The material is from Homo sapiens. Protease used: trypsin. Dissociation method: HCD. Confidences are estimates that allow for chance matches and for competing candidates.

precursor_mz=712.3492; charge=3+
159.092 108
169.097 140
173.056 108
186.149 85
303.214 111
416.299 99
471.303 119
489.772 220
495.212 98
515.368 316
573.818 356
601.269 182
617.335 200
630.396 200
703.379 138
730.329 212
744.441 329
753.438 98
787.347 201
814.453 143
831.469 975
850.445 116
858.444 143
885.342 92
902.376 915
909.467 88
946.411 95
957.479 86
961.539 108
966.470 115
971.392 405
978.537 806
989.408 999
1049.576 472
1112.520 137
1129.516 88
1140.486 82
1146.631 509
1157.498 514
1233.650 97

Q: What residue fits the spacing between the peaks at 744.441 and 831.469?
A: With a residue mass of 87.032, serine (S) matches the gap of 87.028.

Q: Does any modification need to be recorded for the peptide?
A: Yes, the peptide has carbamylation on the N-terminus.

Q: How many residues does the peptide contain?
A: Number of residues: 18.

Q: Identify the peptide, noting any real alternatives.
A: [+43.0058]-EARNSWDSPAFSNDVIRK
Assignment confidence: 99%

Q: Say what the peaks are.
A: 303.21 is y2, 416.30 is y3, 515.37 is y4, 630.40 is y5, 744.44 is y6, 831.47 is y7, 978.54 is y8, 489.77 is y8++, 1049.58 is y9, 1146.63 is y10, 573.82 is y10++, 1233.65 is y11, 617.34 is y11++, 173.06 is b1, 601.27 is b5, 787.35 is b6, 902.38 is b7, 989.41 is b8, 495.21 is b8++, 1157.50 is b10, 885.34 is b7-NH3, 971.39 is b8-H2O, 169.10 is int(PA), 159.09 is immonium W

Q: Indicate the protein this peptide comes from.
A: IQ motif and SEC7 domain-containing protein 1 (IQSEC1, Q6DN90), residues 508 to 525.